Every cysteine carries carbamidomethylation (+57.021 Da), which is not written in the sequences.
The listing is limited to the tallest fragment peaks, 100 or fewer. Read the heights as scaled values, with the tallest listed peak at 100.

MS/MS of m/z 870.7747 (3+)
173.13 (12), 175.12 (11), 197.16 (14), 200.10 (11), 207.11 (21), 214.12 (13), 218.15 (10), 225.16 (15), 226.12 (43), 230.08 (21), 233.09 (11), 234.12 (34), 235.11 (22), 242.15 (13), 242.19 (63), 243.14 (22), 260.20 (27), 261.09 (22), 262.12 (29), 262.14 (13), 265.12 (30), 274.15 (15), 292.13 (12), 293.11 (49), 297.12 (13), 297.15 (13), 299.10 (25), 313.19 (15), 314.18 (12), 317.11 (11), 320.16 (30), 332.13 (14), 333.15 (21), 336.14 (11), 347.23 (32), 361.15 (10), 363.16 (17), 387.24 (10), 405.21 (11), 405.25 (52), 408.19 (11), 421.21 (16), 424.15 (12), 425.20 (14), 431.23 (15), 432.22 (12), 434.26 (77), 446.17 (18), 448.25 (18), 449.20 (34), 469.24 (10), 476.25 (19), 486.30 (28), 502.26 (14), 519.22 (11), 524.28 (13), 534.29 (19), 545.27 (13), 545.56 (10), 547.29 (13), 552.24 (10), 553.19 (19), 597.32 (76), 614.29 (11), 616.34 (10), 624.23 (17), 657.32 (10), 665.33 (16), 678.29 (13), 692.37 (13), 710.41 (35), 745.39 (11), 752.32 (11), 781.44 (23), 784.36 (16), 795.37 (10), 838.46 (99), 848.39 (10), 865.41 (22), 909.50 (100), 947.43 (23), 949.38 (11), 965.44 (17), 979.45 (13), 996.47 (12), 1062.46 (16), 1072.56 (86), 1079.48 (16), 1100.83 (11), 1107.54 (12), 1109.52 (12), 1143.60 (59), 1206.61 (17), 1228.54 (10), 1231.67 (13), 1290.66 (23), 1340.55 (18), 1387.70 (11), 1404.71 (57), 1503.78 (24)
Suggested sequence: LKYEMEANKVNFAYAGALYSSIK (prob. 99%)
Modifications: none
Elemental formula: C120H184N28O35S
Monoisotopic mass: 2609.3200 Da
Matched intensity: 65%
Cleavages seen: 19 of 22
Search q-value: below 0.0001
Protein: Periplasmic chaperone PpiD (Fjoh_1415, A5FK18)
Location: 180-202
Peak identities: int. AGA at 200.10, int. AY-CO at 207.11, int. VN at 214.12, b2-NH3 at 225.16, int. EM-CO at 233.09, int. NF-CO at 234.12, int. AY at 235.11, int. GAL at 242.15, b2 at 242.19, int. NK at 243.14, y2 at 260.20, int. EM at 261.09, int. NF at 262.12, int. YE-CO at 265.12, int. YAG at 292.13, int. YE at 293.11, int. AGAL at 313.19, int. ANK at 314.18, int. MEA at 332.13, int. NFA at 333.15, y3 at 347.23, int. AYAG at 363.16, b3-H2O at 387.24, int. GALY at 405.21, b3 at 405.25, int. KYE at 421.21, int. YEM at 424.15, int. VNFA at 432.22, y4 at 434.26, int. MEAN at 446.17, b4 at 534.29, b9-H2O²⁺ at 545.27, int. KYEM at 552.24, int. YEME at 553.19, y5 at 597.32, b5 at 665.33, y6 at 710.41, y7 at 781.44, y8 at 838.46, b7 at 865.41, y9 at 909.50, b8 at 979.45, y10 at 1072.56, b9 at 1107.54, y11 at 1143.60, b10 at 1206.61, y12 at 1290.66, y13 at 1404.71, y14 at 1503.78

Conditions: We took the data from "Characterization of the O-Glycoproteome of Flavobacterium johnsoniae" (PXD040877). The sample was prepared from Flavobacterium johnsoniae UW101. Sample details: strain: UW101; material: soluble fraction; extract: SDS-PAGE gel bands, trypsin digest. Digestion enzyme: trypsin. Which instrument? Orbitrap Fusion Lumos.